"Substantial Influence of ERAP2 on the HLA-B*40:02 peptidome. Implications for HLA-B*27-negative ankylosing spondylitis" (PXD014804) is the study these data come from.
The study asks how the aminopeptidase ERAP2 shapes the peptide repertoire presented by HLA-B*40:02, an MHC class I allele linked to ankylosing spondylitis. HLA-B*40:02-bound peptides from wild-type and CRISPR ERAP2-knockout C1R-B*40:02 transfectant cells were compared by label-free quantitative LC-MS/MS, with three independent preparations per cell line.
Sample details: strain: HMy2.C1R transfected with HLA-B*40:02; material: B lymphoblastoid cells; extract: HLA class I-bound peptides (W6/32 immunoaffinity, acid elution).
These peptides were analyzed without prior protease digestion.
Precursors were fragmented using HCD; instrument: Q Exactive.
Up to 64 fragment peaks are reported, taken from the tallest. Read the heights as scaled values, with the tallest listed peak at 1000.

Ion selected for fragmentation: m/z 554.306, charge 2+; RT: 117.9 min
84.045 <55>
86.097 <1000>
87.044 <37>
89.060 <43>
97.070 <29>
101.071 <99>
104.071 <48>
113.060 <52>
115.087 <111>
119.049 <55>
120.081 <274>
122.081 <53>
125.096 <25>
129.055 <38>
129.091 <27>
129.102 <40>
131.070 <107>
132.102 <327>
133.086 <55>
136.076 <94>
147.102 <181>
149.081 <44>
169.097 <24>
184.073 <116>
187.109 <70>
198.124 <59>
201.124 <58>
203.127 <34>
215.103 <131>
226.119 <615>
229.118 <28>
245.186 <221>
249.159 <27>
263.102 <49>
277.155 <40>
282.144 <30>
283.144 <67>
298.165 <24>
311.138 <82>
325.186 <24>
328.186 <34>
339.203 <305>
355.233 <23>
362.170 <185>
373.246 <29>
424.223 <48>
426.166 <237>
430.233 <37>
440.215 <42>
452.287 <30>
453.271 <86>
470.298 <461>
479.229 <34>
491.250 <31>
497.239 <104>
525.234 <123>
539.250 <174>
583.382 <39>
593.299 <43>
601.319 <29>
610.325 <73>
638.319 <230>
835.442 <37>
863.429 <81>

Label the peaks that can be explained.
imm(Q-NH3) (84.05), imm(L/I) (86.10), imm(Q) (101.07), imm(F) (120.08), y1 (132.10), imm(Y) (136.08), a2 (187.11), int(PQ-CO) (198.12), b2 (215.10), int(PQ) (226.12), y2 (245.19), int(YL-CO) (249.16), int(DF) (263.10), int(YL) (277.16), int(FY-CO) (283.14), int(FY) (311.14), int(LPQ) (339.20), y3-H2O (355.23), b3 (362.17), y3 (373.25), int(FYL) (424.22), int(DFY) (426.17), y4-H2O (452.29), y4-NH3 (453.27), y4 (470.30), a4 (497.24), b4 (525.23), int(DFYL) (539.25), y5 (583.38), a5 (610.33), b5 (638.32), b7 (863.43)

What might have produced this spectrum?
* VDFYLPQLL | 99%